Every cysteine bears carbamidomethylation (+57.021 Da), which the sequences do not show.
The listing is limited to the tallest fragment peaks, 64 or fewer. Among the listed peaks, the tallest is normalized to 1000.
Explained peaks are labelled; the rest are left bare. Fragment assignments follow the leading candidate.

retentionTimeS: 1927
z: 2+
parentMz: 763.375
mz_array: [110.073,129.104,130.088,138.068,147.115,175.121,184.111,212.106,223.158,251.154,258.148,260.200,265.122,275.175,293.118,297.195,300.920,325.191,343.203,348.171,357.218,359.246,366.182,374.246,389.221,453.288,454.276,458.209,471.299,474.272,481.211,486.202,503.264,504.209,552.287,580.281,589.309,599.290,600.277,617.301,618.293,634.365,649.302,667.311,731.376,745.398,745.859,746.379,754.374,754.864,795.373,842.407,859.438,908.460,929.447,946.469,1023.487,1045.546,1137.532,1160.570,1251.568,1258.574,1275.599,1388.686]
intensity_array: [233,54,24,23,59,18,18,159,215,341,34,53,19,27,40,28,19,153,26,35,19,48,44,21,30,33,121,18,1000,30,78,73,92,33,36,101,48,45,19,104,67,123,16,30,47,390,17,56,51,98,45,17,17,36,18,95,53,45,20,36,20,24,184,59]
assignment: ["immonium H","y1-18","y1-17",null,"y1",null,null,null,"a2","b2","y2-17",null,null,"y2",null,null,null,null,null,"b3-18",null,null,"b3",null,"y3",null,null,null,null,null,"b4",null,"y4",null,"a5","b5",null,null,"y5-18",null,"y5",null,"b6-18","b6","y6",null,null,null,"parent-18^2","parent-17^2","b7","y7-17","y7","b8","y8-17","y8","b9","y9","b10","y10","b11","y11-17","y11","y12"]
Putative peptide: HLDDVSQLDNNQK
Confidence: near certain, 99%
Mods: none | Molecular formula: C62H100N20O25 | Calculated mass: 1524.7168 Da | Matched intensity: 47% | Cleavages seen: 12 of 12 | Protein's organism: Carnobacterium maltaromaticum | Residues the ladder does not order: none

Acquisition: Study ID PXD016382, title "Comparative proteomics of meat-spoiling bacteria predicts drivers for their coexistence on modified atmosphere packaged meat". Recorded for this sample: material: bacterial cells; medium: meat simulation medium; time: exponential growth phase. Proteolysis was carried out with trypsin. For these measurements the instrument was Q Exactive HF-X and fragmentation was done by HCD.